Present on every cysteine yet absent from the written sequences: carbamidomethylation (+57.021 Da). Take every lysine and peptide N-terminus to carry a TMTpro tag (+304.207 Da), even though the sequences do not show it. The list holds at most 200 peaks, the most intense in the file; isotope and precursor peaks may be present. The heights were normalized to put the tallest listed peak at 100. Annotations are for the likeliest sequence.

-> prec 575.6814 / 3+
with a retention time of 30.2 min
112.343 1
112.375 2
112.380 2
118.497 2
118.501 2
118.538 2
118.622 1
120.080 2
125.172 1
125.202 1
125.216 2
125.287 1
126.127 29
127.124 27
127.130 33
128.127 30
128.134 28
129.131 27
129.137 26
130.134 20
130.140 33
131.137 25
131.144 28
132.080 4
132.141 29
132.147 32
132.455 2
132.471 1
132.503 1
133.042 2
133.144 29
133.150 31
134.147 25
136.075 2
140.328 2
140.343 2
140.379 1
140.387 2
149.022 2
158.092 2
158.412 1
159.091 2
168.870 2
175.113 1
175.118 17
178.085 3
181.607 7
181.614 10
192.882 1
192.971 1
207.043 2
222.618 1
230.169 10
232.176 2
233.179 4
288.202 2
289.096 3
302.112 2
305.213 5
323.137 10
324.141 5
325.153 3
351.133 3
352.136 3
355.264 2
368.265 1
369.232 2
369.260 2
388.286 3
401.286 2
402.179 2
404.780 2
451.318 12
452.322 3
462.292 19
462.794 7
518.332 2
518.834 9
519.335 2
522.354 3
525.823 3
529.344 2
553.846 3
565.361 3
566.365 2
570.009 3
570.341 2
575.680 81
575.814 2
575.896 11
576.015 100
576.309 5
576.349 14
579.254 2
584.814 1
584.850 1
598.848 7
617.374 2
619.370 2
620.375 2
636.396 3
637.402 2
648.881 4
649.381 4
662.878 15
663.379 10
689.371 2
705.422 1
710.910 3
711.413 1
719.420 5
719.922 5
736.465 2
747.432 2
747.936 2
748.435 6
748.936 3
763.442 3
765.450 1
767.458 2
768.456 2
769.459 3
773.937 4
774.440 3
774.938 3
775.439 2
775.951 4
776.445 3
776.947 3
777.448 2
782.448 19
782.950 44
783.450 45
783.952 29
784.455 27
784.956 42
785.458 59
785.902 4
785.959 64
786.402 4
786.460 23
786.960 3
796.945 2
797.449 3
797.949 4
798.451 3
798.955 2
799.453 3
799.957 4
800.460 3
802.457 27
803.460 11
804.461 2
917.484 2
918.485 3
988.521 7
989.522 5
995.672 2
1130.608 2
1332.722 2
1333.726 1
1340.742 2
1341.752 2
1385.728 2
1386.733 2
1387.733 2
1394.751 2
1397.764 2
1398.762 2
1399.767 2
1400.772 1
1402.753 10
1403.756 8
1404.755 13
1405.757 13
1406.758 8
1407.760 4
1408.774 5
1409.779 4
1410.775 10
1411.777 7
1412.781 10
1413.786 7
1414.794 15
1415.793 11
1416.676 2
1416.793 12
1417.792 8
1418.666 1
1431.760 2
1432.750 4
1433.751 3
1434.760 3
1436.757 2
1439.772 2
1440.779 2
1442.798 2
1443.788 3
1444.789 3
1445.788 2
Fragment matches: 175.12 y1, 288.20 y2, 401.29 y3, 529.34 y4, 689.37 y5, 802.46 y6, 917.48 y7, 988.52 y8, 369.26 b1^2, 404.78 b2^2, 462.29 b3^2, 518.83 b4^2, 598.85 b5^2, 662.88 b6^2, 719.42 b7^2, 158.09 y1-17, 710.91 b7-17^2, 570.01 p-17^3, 575.68 p^3, 402.18 int LCQ, 133.04 immonium C(cam), 305.21 intact tag, 126.13 reporter ion, 127.12 reporter ion, 127.13 reporter ion, 128.13 reporter ion, 128.13 reporter ion, 129.13 reporter ion, 129.14 reporter ion, 130.13 reporter ion, 130.14 reporter ion, 131.14 reporter ion, 131.14 reporter ion, 132.14 reporter ion, 132.15 reporter ion, 133.14 reporter ion, 133.15 reporter ion, 134.15 reporter ion, 462.79 b3^2+i, 519.34 b4^2+i, 570.34 p-17^3+i, 576.02 p^3+i, 576.35 p^3+2i, 663.38 b6^2+i, 711.41 b7-17^2+i, 719.92 b7^2+i, 803.46 y6+i, 804.46 y6+2i, 989.52 y8+i
Leading candidate: KADLCQLIR
Match probability: 0.99
Competing matches: none
Modifications: only the fixed ones; Calculated mass: 1724.0264 Da; Mass error: -2.3 ppm; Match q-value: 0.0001; Neutral mass: 1724.022 Da

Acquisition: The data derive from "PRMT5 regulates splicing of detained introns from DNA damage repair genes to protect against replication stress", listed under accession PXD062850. Species of origin: Homo sapiens. Urea lysis, reduction and alkylation, chloroform-methanol precipitation, LysC/trypsin digestion, TMT labelling, basic pH reversed-phase fractionation (96 concatenated to 24, 12 analysed), LC-MS/MS on Orbitrap Eclipse. Conditions of this sample: material: Merkel cell carcinoma cells. The peptides come from proteins digested with trypsin. Fragmentation: HCD; instrument: Orbitrap Eclipse.